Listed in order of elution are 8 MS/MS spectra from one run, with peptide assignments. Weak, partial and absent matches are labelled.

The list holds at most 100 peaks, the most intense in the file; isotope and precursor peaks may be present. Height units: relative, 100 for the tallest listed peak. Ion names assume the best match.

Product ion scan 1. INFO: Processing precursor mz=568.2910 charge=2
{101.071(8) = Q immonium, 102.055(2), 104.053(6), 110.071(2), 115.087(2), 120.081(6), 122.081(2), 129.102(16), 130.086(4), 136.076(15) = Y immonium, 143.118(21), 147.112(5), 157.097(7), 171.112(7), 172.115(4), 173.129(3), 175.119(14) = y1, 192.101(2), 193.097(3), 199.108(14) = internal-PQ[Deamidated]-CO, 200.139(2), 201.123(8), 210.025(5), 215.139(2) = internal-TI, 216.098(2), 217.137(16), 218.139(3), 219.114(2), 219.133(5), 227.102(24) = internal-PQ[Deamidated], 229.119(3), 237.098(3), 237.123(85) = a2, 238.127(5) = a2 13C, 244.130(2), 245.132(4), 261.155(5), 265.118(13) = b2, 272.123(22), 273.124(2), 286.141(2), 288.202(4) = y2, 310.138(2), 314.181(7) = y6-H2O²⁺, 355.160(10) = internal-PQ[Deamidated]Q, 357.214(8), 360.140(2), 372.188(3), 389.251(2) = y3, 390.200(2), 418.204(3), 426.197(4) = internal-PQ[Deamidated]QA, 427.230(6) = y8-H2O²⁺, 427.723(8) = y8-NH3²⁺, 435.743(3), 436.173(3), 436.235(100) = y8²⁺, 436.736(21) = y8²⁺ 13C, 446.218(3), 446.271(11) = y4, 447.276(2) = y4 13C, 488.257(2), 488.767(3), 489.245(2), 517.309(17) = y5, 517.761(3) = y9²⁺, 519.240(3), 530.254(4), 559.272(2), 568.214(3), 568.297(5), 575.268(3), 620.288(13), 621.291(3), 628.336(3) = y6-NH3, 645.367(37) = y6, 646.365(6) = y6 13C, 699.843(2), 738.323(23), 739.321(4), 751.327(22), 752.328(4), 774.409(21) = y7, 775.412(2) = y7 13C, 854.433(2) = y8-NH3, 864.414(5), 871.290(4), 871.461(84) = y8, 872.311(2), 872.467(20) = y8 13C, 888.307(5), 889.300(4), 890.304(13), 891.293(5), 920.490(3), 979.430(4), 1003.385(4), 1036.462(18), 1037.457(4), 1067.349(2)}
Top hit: TYPQ[Deamidated]QAGTIR
Match confidence: very high, 98%

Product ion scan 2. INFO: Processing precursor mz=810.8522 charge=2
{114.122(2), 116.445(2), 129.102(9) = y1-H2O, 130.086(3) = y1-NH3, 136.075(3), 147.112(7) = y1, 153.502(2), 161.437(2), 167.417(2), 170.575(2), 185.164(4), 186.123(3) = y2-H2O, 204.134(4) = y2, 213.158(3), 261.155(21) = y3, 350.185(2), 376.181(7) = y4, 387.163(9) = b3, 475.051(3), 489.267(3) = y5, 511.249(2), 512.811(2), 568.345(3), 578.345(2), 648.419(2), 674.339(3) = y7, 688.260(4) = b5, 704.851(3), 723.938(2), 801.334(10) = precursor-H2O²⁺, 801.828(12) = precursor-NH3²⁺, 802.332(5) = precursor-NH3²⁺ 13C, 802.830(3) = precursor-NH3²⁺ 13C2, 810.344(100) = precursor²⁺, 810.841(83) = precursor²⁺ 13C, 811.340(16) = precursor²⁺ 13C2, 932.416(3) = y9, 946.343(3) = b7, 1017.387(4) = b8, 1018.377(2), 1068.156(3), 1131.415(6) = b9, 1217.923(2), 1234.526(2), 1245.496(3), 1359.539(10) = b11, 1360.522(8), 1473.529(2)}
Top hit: RDDWDEEANLDGGK with an M+1 precursor
Match confidence: very high, 99%

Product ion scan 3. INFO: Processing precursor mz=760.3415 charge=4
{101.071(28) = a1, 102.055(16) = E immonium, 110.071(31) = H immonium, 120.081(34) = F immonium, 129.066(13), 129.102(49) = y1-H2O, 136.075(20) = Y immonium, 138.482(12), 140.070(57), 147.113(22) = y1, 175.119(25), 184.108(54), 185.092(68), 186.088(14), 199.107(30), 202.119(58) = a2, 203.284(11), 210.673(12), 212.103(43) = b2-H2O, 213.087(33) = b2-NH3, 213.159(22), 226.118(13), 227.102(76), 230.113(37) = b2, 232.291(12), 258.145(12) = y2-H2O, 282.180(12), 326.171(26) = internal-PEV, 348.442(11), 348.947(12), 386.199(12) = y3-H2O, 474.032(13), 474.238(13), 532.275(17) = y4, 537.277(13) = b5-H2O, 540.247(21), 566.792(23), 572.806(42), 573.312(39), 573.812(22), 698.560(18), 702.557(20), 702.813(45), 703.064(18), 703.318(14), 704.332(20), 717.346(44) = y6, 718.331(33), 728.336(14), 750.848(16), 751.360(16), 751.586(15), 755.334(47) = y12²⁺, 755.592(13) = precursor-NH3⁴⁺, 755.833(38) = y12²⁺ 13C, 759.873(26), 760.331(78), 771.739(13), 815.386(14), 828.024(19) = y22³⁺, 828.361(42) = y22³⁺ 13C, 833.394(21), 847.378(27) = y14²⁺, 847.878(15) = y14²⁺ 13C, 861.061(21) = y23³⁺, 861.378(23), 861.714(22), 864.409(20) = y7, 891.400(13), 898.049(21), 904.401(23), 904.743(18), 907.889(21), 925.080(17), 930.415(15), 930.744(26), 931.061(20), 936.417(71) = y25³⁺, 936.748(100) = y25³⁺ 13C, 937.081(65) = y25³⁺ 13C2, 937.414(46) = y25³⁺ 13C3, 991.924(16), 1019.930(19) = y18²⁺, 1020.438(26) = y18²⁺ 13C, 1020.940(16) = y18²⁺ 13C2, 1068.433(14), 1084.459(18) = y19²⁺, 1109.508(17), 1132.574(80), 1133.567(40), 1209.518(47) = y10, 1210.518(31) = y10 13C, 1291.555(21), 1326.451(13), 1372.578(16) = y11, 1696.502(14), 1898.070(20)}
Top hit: QTPEVADKEGNSSPSHYTDEFGQQQEK with an M+2 precursor
Match confidence: high, 95%

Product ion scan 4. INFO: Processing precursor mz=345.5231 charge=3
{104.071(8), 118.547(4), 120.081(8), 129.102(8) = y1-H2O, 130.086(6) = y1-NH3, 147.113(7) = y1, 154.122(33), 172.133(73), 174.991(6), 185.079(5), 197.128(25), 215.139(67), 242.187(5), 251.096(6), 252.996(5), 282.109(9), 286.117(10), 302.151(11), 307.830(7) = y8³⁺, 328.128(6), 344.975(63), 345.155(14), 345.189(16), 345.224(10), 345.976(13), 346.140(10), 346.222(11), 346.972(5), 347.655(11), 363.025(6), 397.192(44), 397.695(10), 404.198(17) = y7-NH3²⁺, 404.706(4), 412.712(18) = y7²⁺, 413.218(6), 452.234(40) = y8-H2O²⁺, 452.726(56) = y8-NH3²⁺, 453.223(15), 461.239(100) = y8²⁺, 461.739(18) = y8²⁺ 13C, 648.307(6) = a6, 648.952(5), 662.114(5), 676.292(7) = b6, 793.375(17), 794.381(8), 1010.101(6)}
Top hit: IPAVQELVK + a calcium ion in place of two protons (+37.947 Da) (site open)
Match confidence: moderate, 70%

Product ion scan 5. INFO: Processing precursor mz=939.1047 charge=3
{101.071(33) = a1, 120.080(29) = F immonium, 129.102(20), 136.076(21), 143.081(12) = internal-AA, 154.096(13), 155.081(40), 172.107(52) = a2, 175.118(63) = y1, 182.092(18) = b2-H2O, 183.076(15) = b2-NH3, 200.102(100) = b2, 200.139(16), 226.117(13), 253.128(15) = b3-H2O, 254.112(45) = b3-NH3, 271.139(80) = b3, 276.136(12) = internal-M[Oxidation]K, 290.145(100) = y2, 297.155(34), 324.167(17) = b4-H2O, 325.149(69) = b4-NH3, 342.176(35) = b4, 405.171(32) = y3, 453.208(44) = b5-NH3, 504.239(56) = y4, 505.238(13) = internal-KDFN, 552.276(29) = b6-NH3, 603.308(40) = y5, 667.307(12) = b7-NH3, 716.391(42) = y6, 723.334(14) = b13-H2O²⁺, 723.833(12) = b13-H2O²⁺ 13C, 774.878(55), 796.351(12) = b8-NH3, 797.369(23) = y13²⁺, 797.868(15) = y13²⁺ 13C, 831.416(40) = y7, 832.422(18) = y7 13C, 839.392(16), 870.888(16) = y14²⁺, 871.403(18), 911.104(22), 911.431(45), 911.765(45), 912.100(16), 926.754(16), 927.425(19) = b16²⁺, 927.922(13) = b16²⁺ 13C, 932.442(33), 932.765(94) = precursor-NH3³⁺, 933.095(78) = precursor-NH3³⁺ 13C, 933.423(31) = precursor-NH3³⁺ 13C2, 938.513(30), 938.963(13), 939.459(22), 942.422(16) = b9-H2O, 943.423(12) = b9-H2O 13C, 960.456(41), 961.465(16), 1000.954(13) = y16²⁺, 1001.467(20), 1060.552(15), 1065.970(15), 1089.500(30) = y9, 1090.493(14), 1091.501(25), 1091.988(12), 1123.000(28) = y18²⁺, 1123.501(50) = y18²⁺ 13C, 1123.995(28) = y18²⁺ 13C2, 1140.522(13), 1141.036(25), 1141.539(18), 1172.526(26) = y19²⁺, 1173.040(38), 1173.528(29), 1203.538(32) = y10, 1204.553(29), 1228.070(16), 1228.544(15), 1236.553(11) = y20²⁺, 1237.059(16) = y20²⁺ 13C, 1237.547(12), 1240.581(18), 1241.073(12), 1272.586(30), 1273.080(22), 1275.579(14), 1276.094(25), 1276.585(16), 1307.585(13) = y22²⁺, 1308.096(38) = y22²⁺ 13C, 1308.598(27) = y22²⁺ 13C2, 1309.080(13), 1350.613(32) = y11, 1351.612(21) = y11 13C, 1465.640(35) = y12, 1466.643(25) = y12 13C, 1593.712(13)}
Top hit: QAAAQVDEFIM[Oxidation]KDFNEEDLVVDDR with an M+2 precursor
Match confidence: very high, 99%

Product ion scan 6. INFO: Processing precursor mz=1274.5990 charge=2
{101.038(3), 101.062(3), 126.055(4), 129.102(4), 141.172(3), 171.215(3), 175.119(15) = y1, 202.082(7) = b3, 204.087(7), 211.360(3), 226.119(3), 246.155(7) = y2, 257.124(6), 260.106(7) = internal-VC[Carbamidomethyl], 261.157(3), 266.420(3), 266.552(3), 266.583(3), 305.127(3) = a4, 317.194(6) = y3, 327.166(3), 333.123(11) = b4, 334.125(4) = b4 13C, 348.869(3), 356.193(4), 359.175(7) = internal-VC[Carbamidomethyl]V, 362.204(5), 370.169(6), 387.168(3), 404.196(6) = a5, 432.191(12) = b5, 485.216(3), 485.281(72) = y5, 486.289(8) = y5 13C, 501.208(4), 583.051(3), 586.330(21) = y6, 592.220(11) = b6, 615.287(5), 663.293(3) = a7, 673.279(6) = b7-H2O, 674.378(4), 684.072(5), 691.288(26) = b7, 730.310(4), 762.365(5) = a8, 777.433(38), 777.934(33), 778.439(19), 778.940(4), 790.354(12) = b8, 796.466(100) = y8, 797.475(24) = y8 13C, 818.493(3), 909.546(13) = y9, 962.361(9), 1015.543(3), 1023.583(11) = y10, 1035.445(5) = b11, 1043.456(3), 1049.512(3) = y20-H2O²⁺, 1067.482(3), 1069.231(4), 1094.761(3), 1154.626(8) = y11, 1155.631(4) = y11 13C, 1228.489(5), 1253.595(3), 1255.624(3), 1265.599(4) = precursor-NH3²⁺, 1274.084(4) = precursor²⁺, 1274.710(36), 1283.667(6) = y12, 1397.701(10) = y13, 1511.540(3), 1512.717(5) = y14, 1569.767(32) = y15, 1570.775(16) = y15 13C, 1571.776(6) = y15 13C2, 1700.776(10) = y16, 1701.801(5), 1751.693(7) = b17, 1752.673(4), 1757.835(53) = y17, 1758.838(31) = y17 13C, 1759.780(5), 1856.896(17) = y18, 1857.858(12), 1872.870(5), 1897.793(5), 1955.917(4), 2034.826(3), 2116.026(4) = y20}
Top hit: SGGMVC[Carbamidomethyl]VVGMGDNEMNLPLTPAAAR with an M+1 precursor
Match confidence: very high, 99%

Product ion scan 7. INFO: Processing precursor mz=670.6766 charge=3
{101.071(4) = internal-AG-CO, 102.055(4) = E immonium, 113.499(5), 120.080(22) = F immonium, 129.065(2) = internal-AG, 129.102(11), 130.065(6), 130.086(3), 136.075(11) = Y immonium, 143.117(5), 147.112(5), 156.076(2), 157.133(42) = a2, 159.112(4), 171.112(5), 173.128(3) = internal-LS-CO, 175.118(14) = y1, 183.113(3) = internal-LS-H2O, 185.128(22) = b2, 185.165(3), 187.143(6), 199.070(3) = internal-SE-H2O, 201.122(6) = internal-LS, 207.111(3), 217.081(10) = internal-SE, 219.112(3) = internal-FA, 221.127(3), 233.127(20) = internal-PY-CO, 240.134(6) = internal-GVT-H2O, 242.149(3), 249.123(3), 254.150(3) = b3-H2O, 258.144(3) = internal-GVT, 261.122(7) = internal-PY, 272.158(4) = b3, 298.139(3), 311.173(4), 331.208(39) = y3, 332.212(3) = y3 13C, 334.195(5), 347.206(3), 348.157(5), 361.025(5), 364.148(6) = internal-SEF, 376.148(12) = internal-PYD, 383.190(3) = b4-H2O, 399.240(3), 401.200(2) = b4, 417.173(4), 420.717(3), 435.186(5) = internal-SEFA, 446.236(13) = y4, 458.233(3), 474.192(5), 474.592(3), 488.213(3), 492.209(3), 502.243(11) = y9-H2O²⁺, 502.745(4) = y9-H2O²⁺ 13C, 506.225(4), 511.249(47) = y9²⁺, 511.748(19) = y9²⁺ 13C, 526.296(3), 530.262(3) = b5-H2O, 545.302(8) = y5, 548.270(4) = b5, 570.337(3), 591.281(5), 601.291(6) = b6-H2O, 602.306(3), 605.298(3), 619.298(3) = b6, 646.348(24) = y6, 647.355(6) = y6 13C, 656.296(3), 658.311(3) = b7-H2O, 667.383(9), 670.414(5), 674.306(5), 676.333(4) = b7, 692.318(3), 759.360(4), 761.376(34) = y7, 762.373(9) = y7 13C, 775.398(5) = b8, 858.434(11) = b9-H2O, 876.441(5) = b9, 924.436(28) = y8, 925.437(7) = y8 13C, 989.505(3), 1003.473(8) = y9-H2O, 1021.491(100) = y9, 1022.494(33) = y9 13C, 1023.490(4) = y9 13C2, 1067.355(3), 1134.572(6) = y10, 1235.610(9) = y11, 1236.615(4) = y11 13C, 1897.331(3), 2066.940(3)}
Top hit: ALSEFAGVTLPYDTVN[Deamidated]GVR
Match confidence: very high, 99%

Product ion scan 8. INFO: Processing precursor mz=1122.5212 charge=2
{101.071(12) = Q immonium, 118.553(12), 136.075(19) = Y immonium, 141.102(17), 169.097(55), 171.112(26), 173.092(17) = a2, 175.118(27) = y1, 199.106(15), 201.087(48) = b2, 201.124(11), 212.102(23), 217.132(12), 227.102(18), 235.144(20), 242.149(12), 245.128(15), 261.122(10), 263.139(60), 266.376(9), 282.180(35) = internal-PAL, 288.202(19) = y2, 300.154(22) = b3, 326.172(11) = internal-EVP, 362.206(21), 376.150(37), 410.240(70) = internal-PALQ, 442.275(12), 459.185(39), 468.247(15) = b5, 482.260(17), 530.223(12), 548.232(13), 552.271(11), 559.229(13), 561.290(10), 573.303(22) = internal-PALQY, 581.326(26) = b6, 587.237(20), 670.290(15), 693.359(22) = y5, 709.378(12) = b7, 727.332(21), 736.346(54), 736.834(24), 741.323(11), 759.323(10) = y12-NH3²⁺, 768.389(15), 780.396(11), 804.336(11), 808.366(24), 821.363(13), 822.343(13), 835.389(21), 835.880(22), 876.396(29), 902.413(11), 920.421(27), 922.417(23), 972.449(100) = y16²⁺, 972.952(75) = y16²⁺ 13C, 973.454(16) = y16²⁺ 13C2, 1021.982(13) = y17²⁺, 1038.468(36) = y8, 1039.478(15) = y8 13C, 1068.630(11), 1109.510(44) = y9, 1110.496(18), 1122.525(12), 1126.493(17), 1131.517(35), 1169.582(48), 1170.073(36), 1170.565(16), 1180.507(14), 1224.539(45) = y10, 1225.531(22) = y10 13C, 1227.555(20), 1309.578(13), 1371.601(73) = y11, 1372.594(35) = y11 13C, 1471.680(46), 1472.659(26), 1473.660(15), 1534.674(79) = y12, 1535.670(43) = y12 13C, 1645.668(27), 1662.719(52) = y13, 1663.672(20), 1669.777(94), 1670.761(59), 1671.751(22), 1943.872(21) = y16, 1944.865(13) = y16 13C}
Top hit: AEVPALQYFDATEDFEELR with an M+1 precursor
Match confidence: high, 90%

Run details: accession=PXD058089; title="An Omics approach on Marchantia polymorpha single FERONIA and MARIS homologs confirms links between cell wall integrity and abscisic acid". Taxonomy: Marchantia polymorpha. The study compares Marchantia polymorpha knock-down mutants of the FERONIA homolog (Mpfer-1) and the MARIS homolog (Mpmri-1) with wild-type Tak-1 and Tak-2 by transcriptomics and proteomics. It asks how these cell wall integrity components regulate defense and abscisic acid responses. The sample: run type: fraction series; material: thallus with rhizoids; pooled conditions: Tak-1, Tak-2, Mpfer-1, Mpmri-1; extract: strong cation exchange fractionation; fraction: SCX fraction 6. Digestion enzyme: trypsin. Tandem mass spectra were obtained on Q Exactive Plus by means of HCD fragmentation.